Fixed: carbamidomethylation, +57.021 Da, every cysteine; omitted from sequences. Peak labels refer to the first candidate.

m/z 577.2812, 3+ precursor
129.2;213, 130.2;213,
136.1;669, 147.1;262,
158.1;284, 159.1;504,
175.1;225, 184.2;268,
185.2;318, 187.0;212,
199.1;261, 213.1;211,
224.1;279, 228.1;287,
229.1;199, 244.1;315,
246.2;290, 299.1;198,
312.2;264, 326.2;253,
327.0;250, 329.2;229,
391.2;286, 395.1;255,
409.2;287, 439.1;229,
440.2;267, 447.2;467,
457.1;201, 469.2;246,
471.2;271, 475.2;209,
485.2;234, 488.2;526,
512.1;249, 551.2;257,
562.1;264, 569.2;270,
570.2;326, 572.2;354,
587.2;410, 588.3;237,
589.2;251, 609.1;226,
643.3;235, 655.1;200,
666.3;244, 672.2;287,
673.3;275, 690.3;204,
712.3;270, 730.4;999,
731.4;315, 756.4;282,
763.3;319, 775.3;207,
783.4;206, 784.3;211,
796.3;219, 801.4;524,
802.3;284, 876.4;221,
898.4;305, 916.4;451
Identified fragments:
* 147.1 = y1
* 246.2 = y2
* 409.2 = y3
* 572.2 = y4
* 730.4 = y6
* 801.4 = y7
* 916.4 = y8
* 587.2 = b5
* 228.1 = y2-H2O
* 391.2 = y3-H2O
* 712.3 = y6-H2O
* 213.1 = b2-H2O
* 326.2 = b3-H2O
* 440.2 = b4-H2O
* 569.2 = b5-H2O
* 570.2 = b5-NH3
* 796.3 = b7-H2O
* 783.4 = b14-H2O++ or y7-H2O
* 136.1 = imm. Y
* 731.4 = y6 M+1
* 802.3 = y7 M+1
Putative IDs: {"ETINENLDAGTYYVK": 0.99}
PTMs: none
Molecular formula: C76H116N18O28
Precursor error: +0.6 ppm
Cleavages seen: 8 of 14
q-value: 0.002
Species: Trichodesmium erythraeum
Order not fixed by the main ion series: E1-E5, N6-L7, G10-T11

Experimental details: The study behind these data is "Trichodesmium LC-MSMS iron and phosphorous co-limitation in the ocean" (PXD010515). Taxon: Trichodesmium erythraeum IMS101. Recorded for this sample: strain: IMS101. Digestion enzyme: trypsin. Measurements were performed with Orbitrap Fusion as the instrument. Fragment m/z values are accurate only to about 0.5.